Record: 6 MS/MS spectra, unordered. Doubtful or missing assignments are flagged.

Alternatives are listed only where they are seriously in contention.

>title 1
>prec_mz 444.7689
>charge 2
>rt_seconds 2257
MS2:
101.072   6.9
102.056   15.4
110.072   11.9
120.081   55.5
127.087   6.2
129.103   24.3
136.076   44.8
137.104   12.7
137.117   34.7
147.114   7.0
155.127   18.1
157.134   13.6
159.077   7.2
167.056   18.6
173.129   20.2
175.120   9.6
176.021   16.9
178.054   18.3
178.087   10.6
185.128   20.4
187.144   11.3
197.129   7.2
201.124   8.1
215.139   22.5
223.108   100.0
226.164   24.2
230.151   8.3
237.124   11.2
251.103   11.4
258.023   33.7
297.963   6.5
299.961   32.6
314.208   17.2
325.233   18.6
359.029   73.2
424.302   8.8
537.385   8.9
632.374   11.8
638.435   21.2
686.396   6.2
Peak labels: 155.13 y(1), 226.16 y(2), 325.23 y(3), 424.30 y(4), 537.39 y(5), 638.44 y(6), 251.10 b(2), 137.12 y(1)-H2O, 223.11 a(2), 314.21 internal-TLV, 136.08 Y immonium
Top candidate: SYTLVVAK[Label:13C(6)15N(2)]
Confidence in the match: 99%
Next best: none in contention
Modified residues: a heavy SILAC label on K8 | Precursor error: +2.8 ppm | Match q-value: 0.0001 | From protein: Band 4.1-like protein 2 (EPB41L2, O43491) | Protein positions: 87-94 | Stretches of unproven order: S1-Y2

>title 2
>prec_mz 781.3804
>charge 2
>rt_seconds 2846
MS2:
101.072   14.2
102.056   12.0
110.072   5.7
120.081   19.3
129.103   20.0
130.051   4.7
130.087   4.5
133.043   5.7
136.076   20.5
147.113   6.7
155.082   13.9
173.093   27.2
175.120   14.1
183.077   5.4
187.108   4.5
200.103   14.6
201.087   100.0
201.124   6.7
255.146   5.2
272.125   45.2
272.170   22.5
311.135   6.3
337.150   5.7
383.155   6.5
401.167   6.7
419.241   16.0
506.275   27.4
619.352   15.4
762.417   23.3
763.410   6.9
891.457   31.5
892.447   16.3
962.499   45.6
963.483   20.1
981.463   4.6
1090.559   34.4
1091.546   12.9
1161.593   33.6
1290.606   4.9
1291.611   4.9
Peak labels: 175.12 y(1), 272.17 y(2), 419.24 y(3), 506.28 y(4), 619.35 y(5), 762.42 y(6), 891.46 y(7), 962.50 y(8), 1090.56 y(9), 1161.59 y(10), 201.09 b(2), 272.13 b(3), 401.17 b(4), 1290.61 b(12), 255.15 y(2)-NH3, 183.08 b(2)-H2O, 383.16 b(4)-H2O, 173.09 a(2), 200.10 internal-AQ, 201.12 internal-LS, 101.07 Q immonium, 102.06 E immonium, 120.08 F immonium, 1291.61 b(12) isotope
Top candidate: AEAEAQAEE[Methyl]LSFPR
Confidence in the match: 90%
Next best: none in contention
Modified residues: methylation on E9 | Precursor error: +2.7 ppm | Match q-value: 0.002 | From protein: Pyruvate carboxylase, mitochondrial (PC, P11498) | Protein positions: 929-942 | Stretches of unproven order: A1-E2

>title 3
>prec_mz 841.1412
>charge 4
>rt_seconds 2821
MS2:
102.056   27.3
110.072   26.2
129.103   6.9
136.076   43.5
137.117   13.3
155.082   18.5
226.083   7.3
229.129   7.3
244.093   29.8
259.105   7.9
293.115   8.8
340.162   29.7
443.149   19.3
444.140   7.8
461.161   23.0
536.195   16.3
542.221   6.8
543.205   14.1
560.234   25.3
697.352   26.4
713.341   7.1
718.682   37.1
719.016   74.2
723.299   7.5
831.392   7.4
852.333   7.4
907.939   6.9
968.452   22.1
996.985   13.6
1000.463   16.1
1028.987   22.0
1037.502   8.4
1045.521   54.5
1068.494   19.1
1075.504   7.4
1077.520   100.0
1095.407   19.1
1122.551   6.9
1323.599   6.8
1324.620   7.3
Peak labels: 907.94 y(16)++, 1000.46 y(18)++, 1028.99 y(19)++, 1077.52 y(20)++, 718.68 y(20)+++, 259.11 b(3), 461.16 b(5), 560.23 b(6), 723.30 b(7), 852.33 b(8), 1095.41 b(10), 137.12 y(1)-H2O, 996.99 y(19)-CH4SO++, 1045.52 y(20)-CH4SO++, 1068.49 y(20)-H2O++, 443.15 b(5)-H2O, 444.14 b(5)-NH3, 542.22 b(6)-H2O, 543.21 b(6)-NH3, 155.08 internal-PG, 226.08 internal-EN-H2O, 244.09 internal-EN, 293.12 internal-YE, 340.16 internal-PGGQ, 536.20 internal-YENE, 102.06 E immonium, 110.07 H immonium, 136.08 Y immonium, 719.02 y(20)+++ isotope
Top candidate: SGNSDVYENEIPGGQYTNLHFQAHSM[Oxidation]GLGSK[Label:13C(6)15N(2)]
Confidence in the match: 90%
Next best: none in contention
Modified residues: oxidation on M26 and a heavy SILAC label on K31 | Precursor error: +4.8 ppm | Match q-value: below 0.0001 | From protein: Pyruvate carboxylase, mitochondrial (PC, P11498) | Protein positions: 856-886 | Stretches of unproven order: S1-N3, S4-D5, N9-E10, G14-Q15, Y16-K31

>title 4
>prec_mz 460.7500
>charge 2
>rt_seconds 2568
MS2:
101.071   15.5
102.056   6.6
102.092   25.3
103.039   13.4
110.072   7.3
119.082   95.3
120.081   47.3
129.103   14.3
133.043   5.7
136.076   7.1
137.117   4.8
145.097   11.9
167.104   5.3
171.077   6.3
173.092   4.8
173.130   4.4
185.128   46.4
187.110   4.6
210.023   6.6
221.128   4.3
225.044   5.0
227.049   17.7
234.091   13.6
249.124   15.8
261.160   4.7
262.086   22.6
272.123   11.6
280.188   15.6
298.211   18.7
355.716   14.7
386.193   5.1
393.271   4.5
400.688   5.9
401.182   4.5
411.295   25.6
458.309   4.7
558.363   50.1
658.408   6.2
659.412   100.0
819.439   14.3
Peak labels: 185.13 y(1), 298.21 y(2), 411.30 y(3), 558.36 y(4), 659.41 y(5), 819.44 y(6), 262.09 b(2), 234.09 a(2), 221.13 internal-TF-CO, 249.12 internal-TF, 261.16 internal-FI, 120.08 F immonium, 133.04 C(cam) immonium
Top candidate: TC[Carbamidomethyl]TFILR[Label:13C(6)15N(4)]
Confidence in the match: 99%
Next best: none in contention
Modified residues: carbamidomethylation on C2 and a heavy SILAC label on R7 | Precursor error: +3.2 ppm | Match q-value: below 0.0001 | From protein: T-complex protein 1 subunit eta (CCT7, Q99832) | Protein positions: 369-375 | Stretches of unproven order: none

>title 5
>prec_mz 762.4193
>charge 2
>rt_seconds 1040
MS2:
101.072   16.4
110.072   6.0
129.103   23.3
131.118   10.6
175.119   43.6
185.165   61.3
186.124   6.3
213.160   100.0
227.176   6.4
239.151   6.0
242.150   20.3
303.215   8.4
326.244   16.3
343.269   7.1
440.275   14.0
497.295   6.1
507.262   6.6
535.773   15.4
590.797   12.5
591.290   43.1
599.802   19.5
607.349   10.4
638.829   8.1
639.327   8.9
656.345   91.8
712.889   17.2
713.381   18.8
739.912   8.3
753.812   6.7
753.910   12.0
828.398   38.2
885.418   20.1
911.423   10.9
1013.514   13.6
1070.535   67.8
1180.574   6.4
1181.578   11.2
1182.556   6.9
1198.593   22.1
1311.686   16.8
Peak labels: 175.12 y(1), 303.22 y(2), 440.28 y(3), 828.40 y(6), 885.42 y(7), 1013.51 y(8), 507.26 y(8)++, 1070.54 y(9), 535.77 y(9)++, 1198.59 y(10), 599.80 y(10)++, 1311.69 y(11), 656.35 y(11)++, 712.89 y(12)++, 213.16 b(2), 326.24 b(3), 1180.57 y(10)-H2O, 1181.58 y(10)-NH3, 590.80 y(10)-H2O++, 591.29 y(10)-NH3++, 185.17 a(2), 753.91 prec-NH3++, 186.12 internal-GK, 227.18 internal-LL, 242.15 internal-LQ, 101.07 Q immonium, 110.07 H immonium
Top candidate: VLLQGKGDSE[Carbamidomethyl]HKR
Confidence in the match: 35%
Next best: VLLQGKGDSEH[Carbamidomethyl]KR (confidence 30%)
Localization is not certain.

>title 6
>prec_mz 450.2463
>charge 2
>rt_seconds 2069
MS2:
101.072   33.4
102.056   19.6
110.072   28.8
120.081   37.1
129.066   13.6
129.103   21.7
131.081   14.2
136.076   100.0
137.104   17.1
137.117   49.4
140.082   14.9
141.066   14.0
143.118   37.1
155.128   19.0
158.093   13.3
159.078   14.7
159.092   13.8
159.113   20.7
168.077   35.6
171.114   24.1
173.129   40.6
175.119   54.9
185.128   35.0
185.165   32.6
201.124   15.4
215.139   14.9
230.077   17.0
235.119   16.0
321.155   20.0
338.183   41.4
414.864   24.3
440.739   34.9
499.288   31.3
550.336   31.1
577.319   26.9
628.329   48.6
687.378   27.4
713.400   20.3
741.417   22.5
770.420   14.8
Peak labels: 185.13 y(1), 499.29 y(4), 628.33 y(5), 741.42 y(6), 159.08 b(2), 141.07 b(2)-H2O, 131.08 a(2), 102.06 E immonium
Top candidate: ASLENSLR[Label:13C(6)15N(4)]
Confidence in the match: 90%
Next best: QGYVIYR picked at isotope +1 (confidence 5%)
Another sequence also explains some of the peaks.
Modified residues: a heavy SILAC label on R8 | Precursor error: +3.6 ppm | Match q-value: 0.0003 | From protein: Keratin, type I cytoskeletal 18 (KRT18, P05783) | Protein positions: 318-325 | Stretches of unproven order: A1-S2, N5-L7

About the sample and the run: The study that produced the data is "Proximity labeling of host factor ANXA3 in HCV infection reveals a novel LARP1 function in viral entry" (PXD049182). The study looks for host proteins near annexin A3 (ANXA3) in hepatitis C virus-infected hepatoma cells, using BioID2 proximity labeling with SILAC quantification. ANXA3-BioID2 or BioID2-only cells, HCV-infected or uninfected, were biotin-labeled. Conditions of this sample: organism: Homo sapiens; hepatitis C virus; strain: Huh7.5; material: cell lysate streptavidin pull-down; extract: biotinylated proteins, streptavidin enrichment, in-gel trypsin digest. For digestion, trypsin was used. Precursors were fragmented using HCD; instrument: Q Exactive.